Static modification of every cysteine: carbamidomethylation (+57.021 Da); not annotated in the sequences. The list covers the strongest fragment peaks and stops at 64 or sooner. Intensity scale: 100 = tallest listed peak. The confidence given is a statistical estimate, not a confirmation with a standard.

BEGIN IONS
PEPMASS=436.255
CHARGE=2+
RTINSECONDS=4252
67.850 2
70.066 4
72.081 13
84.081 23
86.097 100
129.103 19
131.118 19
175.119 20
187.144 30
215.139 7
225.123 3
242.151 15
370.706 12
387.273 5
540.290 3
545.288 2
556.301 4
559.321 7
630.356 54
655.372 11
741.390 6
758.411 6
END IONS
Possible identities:
1) IQAGDIVR 50%
2) LQAGDIVR 50%
Leucine and isoleucine cannot be told apart here.
Assigned peaks (first sequence):
  175.119 y1 +R
  387.273 y3 +IV
  559.321 y5 +GD
  630.356 y6 +A
  758.411 y7 +Q
  242.151 b2 +IQ
  741.390 y7-NH3
  370.706 y7-H2O^2
  225.123 b2-NH3
  72.081 Imm-V
  86.097 Imm-L/I

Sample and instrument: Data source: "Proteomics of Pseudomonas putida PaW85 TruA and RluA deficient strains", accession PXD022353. The sample comes from Pseudomonas putida KT2440. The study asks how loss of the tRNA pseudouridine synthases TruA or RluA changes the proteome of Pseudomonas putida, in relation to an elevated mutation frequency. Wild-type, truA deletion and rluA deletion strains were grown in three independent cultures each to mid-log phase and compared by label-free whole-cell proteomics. Conditions of this sample: strain: PaW85 (KT2440 isogenic); material: whole cells; genotype: wild type; medium: M9 glucose + casamino acids; time: mid-log phase. Peptides were generated by digestion with trypsin. Instrument = LTQ Orbitrap XL.